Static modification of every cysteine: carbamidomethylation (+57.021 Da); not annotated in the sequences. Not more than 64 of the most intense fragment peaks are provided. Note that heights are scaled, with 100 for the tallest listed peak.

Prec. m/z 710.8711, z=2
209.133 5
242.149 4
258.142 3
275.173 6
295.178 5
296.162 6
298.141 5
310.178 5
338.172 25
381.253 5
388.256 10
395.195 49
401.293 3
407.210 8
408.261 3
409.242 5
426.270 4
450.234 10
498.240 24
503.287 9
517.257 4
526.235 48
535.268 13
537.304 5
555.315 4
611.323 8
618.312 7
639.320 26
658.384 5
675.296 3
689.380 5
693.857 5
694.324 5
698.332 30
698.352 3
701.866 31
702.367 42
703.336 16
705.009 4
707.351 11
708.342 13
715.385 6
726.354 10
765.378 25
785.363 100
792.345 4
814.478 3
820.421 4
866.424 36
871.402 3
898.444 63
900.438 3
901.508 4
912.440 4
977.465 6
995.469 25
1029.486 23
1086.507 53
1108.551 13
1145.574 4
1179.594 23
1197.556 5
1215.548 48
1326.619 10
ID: QIALETFDDIQK (99%)
Formula: C63H101N15O22
Monoisotopic mass: 1419.7246 Da
Backbone bonds with an ion: 9 of 11
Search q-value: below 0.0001
Measured neutral mass: 1419.728 Da
Peak assignments:
mz,ion
275.173,y(2) +QK
388.256,y(3) +I
503.287,y(4) +D
618.312,y(5) +D
765.378,y(6) +F
866.424,y(7) +T
995.469,y(8) +E
498.240,y(8)++
1108.551,y(9) +L
1179.594,y(10) +A
242.149,b(2) +QI
426.270,b(4) +AL
555.315,b(5) +E
258.142,y(2)-NH3
977.465,y(8)-H2O
295.178,b(3)-H2O
296.162,b(3)-NH3
408.261,b(4)-H2O
409.242,b(4)-NH3
537.304,b(5)-H2O
900.438,b(8)-H2O
701.866,parent-H2O++
702.367,parent-NH3++

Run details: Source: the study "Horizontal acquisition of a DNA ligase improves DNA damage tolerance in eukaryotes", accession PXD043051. The sample analysed here came from Adineta vaga. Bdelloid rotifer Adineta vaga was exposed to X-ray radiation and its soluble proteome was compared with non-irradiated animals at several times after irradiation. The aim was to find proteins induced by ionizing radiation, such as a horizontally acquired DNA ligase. Recorded for this sample: material: whole animal soluble protein extract. Proteins were cut into peptides with trypsin. The mass spectrometer was timsTOF Pro.